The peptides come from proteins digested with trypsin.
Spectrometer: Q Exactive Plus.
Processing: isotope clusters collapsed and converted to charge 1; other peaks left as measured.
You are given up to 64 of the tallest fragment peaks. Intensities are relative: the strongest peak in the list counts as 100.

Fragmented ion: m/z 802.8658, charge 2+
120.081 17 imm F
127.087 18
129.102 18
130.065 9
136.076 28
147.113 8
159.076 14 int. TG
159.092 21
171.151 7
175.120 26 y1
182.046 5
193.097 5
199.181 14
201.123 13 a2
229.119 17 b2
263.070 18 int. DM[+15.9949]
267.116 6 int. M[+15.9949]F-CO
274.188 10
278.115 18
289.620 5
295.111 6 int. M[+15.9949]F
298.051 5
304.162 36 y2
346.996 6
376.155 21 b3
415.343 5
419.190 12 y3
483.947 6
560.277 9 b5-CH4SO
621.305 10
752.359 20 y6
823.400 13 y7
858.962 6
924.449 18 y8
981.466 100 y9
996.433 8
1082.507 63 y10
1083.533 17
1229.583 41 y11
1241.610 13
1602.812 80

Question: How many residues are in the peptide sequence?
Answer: 14 residues long.

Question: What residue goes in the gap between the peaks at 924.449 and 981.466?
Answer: Gap of 57.017 observed, consistent with residue mass 57.021 for glycine (G).

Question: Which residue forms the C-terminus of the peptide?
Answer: Arginine, i.e. R.

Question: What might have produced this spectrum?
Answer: IDM[+15.9949]FTGTASFVDER [99%]

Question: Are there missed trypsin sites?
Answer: No site was missed.

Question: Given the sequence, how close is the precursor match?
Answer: We calculate m/z 802.8667, so the error is -1.1 ppm.

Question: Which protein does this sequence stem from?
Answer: Soluble pyridine nucleotide transhydrogenase (sthA, P57112), residues 109 to 122.